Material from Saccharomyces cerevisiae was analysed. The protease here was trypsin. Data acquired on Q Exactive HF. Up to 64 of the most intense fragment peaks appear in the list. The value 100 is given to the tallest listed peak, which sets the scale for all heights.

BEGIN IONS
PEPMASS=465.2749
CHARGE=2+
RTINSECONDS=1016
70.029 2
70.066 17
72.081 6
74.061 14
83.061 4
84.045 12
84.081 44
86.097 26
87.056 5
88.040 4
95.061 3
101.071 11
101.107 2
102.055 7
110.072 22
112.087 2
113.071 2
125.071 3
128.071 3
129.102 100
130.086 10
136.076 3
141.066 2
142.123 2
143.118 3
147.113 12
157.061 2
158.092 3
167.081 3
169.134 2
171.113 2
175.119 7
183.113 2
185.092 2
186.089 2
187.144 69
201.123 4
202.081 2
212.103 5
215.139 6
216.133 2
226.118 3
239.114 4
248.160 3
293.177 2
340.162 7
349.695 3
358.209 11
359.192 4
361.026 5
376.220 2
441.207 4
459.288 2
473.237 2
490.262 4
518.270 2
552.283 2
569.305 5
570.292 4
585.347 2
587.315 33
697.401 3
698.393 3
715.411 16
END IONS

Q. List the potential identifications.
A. TIKPNQTK
Probability correct: 0.99

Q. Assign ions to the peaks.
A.
70.07	Imm-P
74.06	a1
84.05	Imm-Q-NH3
84.08	Imm-K-NH3
86.10	Imm-L/I
87.06	Imm-N
101.07	Imm-Q
101.11	Imm-K
129.10	y1-H2O
130.09	y1-NH3
147.11	y1
187.14	a2
212.10	int(PN)
215.14	b2
248.16	y2
340.16	int(PNQ)
349.70	y6-NH3++
358.21	y6++
359.19	y3-NH3
376.22	y3
441.21	int(PNQT)
473.24	y4-NH3
490.26	y4
569.31	y5-H2O
570.29	y5-NH3
587.32	y5
697.40	y6-H2O
715.41	y6